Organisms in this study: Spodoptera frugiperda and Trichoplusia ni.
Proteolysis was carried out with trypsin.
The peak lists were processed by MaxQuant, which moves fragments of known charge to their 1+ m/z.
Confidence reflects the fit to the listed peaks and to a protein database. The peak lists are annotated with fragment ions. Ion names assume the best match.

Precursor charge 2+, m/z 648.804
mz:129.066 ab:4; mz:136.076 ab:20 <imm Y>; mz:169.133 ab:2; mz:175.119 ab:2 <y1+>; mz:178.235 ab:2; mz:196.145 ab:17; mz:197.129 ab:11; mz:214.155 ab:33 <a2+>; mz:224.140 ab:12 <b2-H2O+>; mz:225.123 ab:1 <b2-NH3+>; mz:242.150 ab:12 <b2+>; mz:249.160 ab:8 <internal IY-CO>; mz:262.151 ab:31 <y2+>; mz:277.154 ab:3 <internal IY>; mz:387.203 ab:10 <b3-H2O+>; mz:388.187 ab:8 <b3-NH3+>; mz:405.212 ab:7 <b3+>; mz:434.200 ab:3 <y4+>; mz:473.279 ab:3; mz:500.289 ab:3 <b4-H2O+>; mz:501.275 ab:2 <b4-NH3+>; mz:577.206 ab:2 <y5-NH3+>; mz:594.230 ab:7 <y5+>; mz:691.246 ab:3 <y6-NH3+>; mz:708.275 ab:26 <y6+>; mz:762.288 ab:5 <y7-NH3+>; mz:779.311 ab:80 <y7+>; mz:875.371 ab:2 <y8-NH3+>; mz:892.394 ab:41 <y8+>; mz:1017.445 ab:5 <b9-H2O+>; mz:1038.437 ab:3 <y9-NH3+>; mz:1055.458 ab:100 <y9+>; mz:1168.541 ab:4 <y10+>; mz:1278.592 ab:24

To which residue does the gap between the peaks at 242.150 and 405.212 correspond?
The interval measures 163.062 and matches tyrosine (Y), residue mass 163.063.

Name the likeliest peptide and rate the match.
QIYIANC[Carbamidomethyl]GDSR
Estimated confidence: high, 99%

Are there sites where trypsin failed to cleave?
Missed cleavages: none.

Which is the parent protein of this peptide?
Protein phosphatase 1B (LOC118275876, A0A2H1V8M8, Spodoptera frugiperda), residues 131 to 141; number of other genes with the same peptide: 1.